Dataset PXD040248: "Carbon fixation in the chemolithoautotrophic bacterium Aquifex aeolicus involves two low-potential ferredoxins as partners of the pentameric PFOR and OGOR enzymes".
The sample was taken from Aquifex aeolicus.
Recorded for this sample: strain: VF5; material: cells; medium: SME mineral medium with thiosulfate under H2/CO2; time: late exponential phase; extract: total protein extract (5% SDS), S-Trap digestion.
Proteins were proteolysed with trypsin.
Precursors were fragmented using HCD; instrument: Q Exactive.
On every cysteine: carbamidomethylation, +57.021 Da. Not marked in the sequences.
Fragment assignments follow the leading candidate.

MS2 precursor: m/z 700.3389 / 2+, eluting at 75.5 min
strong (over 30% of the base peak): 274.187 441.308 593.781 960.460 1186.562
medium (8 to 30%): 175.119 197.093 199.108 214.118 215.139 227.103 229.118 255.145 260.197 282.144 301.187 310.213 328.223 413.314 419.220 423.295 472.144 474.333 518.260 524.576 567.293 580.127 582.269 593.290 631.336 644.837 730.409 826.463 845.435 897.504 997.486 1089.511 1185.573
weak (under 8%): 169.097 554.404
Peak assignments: 175.119 = y(1)+; 274.187 = y(2)+; 518.260 = y(4)+; 631.336 = y(5)+; 730.409 = y(6)+; 845.435 = y(7)+; 960.460 = y(8)+; 1089.511 = y(9)+; 1186.562 = y(10)+; 593.781 = y(10)++; 214.118 = b(2)+; 197.093 = b(2)-NH3+; 199.108 = internal-PE-CO; 227.103 = internal-PE
Top candidate: VNPEN(+0.98)DVIEDVR, 0.99
Mods: deamidation on N5; Error: +0.4 ppm; Intensity explained: 55%; Backbone bonds with an ion: 9 of 11; Protein: Iron-sulfur cluster assembly scaffold protein IscU (iscU, O67045); Protein's organism: Aquifex aeolicus; Stretches of unproven order: V1-N2, E9-D10